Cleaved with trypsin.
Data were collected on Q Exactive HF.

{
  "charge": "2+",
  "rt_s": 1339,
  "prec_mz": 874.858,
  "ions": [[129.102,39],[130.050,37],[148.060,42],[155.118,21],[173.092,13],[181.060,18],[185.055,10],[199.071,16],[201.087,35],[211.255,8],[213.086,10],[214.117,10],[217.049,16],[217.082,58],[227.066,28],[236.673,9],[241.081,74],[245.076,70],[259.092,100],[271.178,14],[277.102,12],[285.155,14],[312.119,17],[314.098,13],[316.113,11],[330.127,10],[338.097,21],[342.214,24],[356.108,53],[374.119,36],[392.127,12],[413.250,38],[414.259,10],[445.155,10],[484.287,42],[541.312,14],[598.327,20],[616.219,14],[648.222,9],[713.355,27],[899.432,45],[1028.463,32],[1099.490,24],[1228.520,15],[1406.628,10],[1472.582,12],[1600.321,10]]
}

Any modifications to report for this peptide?
No, nothing to report.

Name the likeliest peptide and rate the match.
KAAAAAGGDGEEAEEDEE [confident]

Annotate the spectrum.
148.060 (y1), 277.102 (y2), 392.127 (y3), 271.178 (b3), 342.214 (b4), 413.250 (b5), 484.287 (b6), 541.312 (b7), 598.327 (b8), 713.355 (b9), 899.432 (b11), 1028.463 (b12), 1099.490 (b13), 1228.520 (b14), 130.050 (y1-H2O), 259.092 (y2-H2O), 374.119 (y3-H2O), 173.092 (internal EA-CO), 201.087 (internal EA), 214.117 (internal AAA), 217.082 (internal ED-CO), 227.066 (internal ED-H2O), 245.076 (internal ED), 285.155 (internal AAAA), 312.119 (internal EEA-H2O), 316.113 (internal GEE), 330.127 (internal EEA), 445.155 (internal AEED)

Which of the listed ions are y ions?
y1, y2 and y3.

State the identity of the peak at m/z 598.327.
The m/z 598.327 peak is b8, meaning the first 8 residues (KAAAAAGG), charge 1+.